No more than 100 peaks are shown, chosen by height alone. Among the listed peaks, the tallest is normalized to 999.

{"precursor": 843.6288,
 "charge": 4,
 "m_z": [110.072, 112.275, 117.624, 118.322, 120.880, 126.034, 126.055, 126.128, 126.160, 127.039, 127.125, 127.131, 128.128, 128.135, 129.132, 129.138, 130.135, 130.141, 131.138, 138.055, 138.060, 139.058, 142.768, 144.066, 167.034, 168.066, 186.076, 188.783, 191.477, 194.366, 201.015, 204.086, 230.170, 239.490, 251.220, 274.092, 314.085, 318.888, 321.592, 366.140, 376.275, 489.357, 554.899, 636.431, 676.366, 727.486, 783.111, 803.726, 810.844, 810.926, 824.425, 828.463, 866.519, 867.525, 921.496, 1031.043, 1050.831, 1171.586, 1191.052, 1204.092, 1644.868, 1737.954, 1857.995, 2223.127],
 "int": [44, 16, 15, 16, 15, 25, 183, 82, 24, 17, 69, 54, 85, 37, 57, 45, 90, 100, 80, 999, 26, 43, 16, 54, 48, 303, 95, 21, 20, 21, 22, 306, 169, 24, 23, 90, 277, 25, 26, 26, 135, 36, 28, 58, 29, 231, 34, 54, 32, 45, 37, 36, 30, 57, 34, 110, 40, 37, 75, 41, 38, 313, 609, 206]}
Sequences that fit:
1) (ac)-TMRPPQS(ph)C(cam)EPTFRVMQQK(tmt)AFEES(ph)R (confidence 25%)
2) (ac)-TMRPPQS(ph)C(cam)EPT(ph)FRVMQQK(tmt)AFEESR (confidence 15%)
3) (ac)-TMRPPQSC(cam)EPT(ph)FRVMQQK(tmt)AFEES(ph)R (confidence 5%)
4) none of these (confidence 55%)
Annotated peaks under the best match:
* 144.07 = b1
* 230.17 = whole tag
* 126.13 = reporter ion
* 127.13 = reporter ion
* 127.13 = reporter ion
* 128.13 = reporter ion
* 128.14 = reporter ion
* 129.13 = reporter ion
* 129.14 = reporter ion
* 130.14 = reporter ion
* 130.14 = reporter ion
* 131.14 = reporter ion

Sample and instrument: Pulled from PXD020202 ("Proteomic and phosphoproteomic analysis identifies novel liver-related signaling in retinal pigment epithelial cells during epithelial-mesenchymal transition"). The sample is from Homo sapiens. Recorded for this sample: strain: hiPSC-derived retinal pigment epithelium (from IMR-90 fibroblast iPSCs); material: cells. Enzyme used for proteolysis: trypsin. The mass spectrometer used for acquisition was Q Exactive. Multiply charged fragments may be listed at their singly charged m/z, since the data were charge-deconvoluted.